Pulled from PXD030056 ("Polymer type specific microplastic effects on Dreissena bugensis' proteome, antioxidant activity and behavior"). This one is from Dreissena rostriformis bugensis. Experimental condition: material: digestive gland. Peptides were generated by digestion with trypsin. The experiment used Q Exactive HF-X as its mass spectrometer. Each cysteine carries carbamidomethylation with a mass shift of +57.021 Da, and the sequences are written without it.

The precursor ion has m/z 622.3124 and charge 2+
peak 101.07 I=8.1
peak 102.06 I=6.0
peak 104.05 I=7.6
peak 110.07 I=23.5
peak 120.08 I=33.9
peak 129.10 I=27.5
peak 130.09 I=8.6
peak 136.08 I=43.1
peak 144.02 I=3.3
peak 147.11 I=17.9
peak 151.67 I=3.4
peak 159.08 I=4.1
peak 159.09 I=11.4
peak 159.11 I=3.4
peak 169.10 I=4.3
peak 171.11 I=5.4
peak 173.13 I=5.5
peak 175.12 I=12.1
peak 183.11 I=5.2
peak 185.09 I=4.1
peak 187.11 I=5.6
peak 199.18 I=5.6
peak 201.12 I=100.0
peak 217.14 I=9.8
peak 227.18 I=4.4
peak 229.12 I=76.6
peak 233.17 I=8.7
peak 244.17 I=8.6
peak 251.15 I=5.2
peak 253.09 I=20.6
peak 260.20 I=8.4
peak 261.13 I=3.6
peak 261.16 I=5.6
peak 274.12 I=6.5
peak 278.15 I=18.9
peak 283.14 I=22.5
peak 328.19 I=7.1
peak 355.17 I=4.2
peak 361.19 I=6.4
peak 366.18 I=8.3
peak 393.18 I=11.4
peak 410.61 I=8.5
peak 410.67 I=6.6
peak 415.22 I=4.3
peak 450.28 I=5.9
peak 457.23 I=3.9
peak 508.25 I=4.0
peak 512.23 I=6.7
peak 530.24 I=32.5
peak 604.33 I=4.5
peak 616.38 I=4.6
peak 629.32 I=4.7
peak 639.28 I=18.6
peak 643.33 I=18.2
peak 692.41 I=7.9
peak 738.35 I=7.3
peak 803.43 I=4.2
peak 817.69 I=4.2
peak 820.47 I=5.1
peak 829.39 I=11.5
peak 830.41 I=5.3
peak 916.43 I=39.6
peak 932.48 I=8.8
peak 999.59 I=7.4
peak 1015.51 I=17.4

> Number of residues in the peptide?
10 residues in total.

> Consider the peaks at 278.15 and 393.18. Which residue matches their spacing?
A difference of 115.03 is observed; it matches aspartate (D), residue mass 115.03.

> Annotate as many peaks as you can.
{"147.11": "y1 +K", "278.15": "y2 +M", "393.18": "y3 +D", "530.24": "y4 +H", "643.33": "y5 +I", "829.39": "y6 +W", "916.43": "y7 +S", "1015.51": "y8 +V", "508.25": "y8 2+", "229.12": "b2 +DL", "328.19": "b3 +V", "415.22": "b4 +S", "129.10": "y1-H2O", "130.09": "y1-NH3", "261.13": "y2-NH3", "512.23": "y4-H2O", "201.12": "a2", "159.11": "internal VS-CO", "169.10": "internal VS-H2O", "187.11": "internal VS", "251.15": "internal IH", "253.09": "internal HD", "274.12": "internal SW", "366.18": "internal IHD", "104.05": "imm(M)", "110.07": "imm(H)", "159.09": "imm(W)"}

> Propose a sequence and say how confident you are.
DLVSWIHDMK - very strong

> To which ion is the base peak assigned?
m/z: 201.12 | Ion: a2 | Description: the first 2 residues (DL), charge 1+, minus CO

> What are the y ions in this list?
y1, y2, y3, y4, y5, y6, y7 and y8.